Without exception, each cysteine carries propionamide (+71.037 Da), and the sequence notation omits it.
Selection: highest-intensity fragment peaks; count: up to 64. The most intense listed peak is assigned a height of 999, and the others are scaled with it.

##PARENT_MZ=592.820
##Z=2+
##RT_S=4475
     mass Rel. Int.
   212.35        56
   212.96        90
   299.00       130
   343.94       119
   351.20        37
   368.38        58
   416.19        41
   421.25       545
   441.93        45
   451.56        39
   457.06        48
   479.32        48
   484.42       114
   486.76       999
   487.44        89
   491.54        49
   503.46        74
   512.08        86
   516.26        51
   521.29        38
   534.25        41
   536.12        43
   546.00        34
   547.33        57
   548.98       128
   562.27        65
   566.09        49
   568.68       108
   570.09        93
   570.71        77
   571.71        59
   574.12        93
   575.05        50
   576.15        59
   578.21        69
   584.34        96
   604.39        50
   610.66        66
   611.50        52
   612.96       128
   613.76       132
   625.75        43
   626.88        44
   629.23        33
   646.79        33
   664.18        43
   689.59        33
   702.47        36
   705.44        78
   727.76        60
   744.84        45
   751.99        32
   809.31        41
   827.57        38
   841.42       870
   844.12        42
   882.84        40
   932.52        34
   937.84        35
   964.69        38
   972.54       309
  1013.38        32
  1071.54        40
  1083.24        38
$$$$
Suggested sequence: IVMPPLTEER (firm)
Formula: C52H89N13O16S
Explained intensity: 48%
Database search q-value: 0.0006
From protein: Ribosome-recycling factor (frr, A0ABQ0EA64)
Location: 101-110
Species: Desulfovibrio falkowii
Measured neutral mass: 1183.625 Da
Order taken from the database: P4-L6, T7-R10
Annotated peaks: 212.96 (b2), 343.94 (b3), 421.25 (y7²⁺), 486.76 (y8²⁺), 534.25 (y4), 629.23 (y5-H2O), 841.42 (y7), 972.54 (y8), 1071.54 (y9)

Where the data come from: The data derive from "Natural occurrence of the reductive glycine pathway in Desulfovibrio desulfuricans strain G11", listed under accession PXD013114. The sample was sourced from Desulfovibrio falkowii. Conditions of this sample: strain: G11 (DSM 7057); material: cells; medium: heterotrophic (acetate/H2/CO2/sulphate); time: late exponential phase. Enzymatic digestion was performed using trypsin. Instrument: LTQ Orbitrap (fragmentation by CID). Fragments were measured at unit resolution, so match them within 0.5 m/z.